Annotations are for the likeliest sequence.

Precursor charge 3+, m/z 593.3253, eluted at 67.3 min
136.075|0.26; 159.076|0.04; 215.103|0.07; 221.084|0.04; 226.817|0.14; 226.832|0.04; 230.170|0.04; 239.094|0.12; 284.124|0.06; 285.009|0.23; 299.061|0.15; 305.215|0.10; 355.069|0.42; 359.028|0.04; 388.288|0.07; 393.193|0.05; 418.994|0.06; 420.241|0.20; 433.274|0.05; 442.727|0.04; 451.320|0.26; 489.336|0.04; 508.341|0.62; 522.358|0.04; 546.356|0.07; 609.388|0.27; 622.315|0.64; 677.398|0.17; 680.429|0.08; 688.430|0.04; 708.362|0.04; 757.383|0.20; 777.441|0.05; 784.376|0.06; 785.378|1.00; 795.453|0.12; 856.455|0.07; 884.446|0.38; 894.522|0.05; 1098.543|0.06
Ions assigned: 451.32 y1+ +K[TMTpro], 508.34 y2+ +G, 609.39 y3+ +T, 680.43 y4+ +A, 795.45 y5+ +D, 894.52 y6+ +V, 420.24 b1+ +[TMTpro]-D, 622.32 b2+ +W[Oxidation], 785.38 b3+ +Y, 884.45 b4+ +V, 1098.54 b6+ +VD, 777.44 y5-H2O+, 757.38 a3+, 856.46 a4+, 159.08 int TG, 215.10 int VD, 136.08 immonium Y, 305.22 whole tag
Suggested sequence: [TMTpro]-DW[Oxidation]YVVDATGK[TMTpro] (90%)
Chemical formula: C69[13C]14H126N14[15N]4O24
Calculated monoisotopic mass: 1776.9543 Da
Share of listed intensity explained: 69%
Backbone bonds with an ion: 9 of 9
Precursor neutral mass: 1776.954 Da
Order not shown by the fragments: none

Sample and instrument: Enzymatic digestion was performed using trypsin. Acquired on Orbitrap Fusion Lumos.